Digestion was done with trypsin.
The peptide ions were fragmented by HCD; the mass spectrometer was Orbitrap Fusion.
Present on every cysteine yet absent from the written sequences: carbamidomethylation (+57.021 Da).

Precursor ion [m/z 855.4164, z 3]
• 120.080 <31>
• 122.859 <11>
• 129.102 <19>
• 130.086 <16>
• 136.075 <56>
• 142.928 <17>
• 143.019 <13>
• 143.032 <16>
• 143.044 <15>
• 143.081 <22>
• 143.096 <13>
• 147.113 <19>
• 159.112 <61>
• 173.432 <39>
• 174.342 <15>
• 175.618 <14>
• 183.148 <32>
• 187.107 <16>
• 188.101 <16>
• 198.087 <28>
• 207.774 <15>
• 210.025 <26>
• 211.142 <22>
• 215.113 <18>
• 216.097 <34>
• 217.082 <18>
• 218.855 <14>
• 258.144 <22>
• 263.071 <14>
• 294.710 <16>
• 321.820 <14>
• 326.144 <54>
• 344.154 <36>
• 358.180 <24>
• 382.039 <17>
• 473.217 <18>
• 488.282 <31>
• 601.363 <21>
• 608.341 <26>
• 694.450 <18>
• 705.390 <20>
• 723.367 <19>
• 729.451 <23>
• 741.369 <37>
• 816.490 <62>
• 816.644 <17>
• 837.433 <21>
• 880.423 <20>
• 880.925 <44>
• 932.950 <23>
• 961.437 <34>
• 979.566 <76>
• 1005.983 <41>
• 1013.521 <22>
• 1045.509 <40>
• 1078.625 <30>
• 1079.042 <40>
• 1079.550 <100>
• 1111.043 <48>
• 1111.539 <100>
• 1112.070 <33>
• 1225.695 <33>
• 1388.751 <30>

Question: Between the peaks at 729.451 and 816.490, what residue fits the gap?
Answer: The residue mass of serine (S) is 87.032, which matches the gap of 87.039.

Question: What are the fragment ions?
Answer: 120.080 -> immonium F, 129.102 -> y1-H2O, 130.086 -> y1-NH3, 136.075 -> immonium Y, 147.113 -> y1, 188.101 -> a2, 198.087 -> b2-H2O, 216.097 -> b2, 258.144 -> y2-NH3, 326.144 -> b3-H2O, 344.154 -> b3, 358.180 -> int(PIM[+15.9949]), 488.282 -> y4, 601.363 -> y5, 729.451 -> y6, 816.490 -> y7, 979.566 -> y8, 1005.983 -> y17²⁺, 1078.625 -> y9, 1079.042 -> y19-CH4SO²⁺, 1079.550 -> y19-CH4SO²⁺+i, 1111.043 -> y19²⁺, 1111.539 -> y19²⁺+i, 1225.695 -> y10, 1388.751 -> y11

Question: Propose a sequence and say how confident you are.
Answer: NTQPIM[+15.9949]DTDGSYFVYSKLNVQK, probability 99%

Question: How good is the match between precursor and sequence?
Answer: The m/z should be 855.4161 in theory, so the error is +0.4 ppm.

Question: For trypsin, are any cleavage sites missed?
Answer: Cleavage did not occur after K17; the total is 1.

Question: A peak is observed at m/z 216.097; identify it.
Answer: m/z 216.097 is b2: the first 2 residues (NT), charge 1+.